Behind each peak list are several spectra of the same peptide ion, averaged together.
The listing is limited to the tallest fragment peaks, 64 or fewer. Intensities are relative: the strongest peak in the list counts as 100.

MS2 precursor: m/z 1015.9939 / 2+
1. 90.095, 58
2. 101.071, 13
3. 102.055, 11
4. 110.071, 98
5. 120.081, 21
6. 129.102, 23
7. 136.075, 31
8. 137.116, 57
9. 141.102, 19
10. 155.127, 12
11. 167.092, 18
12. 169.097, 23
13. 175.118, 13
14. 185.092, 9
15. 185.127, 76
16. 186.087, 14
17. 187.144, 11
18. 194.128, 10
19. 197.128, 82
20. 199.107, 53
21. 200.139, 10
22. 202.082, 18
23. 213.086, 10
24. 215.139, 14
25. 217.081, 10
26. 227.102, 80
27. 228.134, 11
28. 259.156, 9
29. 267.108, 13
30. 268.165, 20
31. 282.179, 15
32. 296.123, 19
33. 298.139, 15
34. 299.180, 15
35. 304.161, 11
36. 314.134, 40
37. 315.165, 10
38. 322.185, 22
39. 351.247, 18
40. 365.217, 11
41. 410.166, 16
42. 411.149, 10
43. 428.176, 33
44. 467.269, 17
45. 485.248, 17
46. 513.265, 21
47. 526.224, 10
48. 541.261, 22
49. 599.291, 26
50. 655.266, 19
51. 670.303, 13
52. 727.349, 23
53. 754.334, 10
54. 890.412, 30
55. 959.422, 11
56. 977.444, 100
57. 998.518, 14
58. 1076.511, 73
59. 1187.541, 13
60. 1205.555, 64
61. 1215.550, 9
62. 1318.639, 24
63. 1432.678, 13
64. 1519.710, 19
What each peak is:
185.127,y1
322.185,y2
485.248,y3
727.349,y5
890.412,y6
977.444,y7
1076.511,y8
1205.555,y9
1318.639,y10
1519.710,y12
215.139,b2
1187.541,y9-H2O
197.128,b2-H2O
268.165,b3-H2O
365.217,b4-H2O
187.144,a2
141.102,internal AP-CO
169.097,internal AP
199.107,internal PE-CO
200.139,internal NL-CO
202.082,internal SN
217.081,internal ES
227.102,internal PE
228.134,internal NL
296.123,internal PES-H2O
298.139,internal APE
314.134,internal PES
315.165,internal SNL
428.176,internal PESN
541.261,internal PESNL
670.303,internal PESNLE
101.071,imm. Q
102.055,imm. E
110.071,imm. H
136.075,imm. Y
ID: LTAPESNLEVSYQNYHR[+10.0083] - 99%
Theoretical neutral mass: 2029.9733 Da | Share of listed intensity explained: 69% | Bonds covered: 11 of 16 | Order not shown by the fragments: L1-T2, A3-E5, S6-N7, Q13-N14

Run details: Species sampled: Escherichia coli. Precursor fragmentation: HCD.